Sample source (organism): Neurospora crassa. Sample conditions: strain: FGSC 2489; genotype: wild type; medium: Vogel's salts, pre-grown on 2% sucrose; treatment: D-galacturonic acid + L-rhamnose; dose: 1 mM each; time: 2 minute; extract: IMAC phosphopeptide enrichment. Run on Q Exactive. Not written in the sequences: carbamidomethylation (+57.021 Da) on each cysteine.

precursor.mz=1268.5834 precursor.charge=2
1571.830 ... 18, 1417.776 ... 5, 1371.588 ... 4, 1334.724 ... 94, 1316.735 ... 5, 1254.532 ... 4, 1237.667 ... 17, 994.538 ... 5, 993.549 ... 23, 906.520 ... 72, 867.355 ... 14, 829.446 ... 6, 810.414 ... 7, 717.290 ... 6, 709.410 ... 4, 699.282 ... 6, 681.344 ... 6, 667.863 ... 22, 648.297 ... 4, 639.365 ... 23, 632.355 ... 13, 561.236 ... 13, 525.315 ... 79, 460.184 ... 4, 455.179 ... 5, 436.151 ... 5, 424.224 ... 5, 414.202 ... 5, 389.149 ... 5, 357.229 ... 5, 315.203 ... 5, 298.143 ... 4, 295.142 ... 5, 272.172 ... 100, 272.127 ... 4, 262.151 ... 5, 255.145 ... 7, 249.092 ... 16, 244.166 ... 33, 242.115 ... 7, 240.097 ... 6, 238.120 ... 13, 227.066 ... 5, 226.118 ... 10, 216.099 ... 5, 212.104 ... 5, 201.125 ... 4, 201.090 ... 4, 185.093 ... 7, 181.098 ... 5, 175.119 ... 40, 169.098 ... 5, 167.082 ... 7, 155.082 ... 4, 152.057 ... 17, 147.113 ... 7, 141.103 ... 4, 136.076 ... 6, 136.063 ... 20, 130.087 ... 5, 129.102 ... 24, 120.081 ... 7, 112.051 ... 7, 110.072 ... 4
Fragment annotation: none
What it could be: no confident match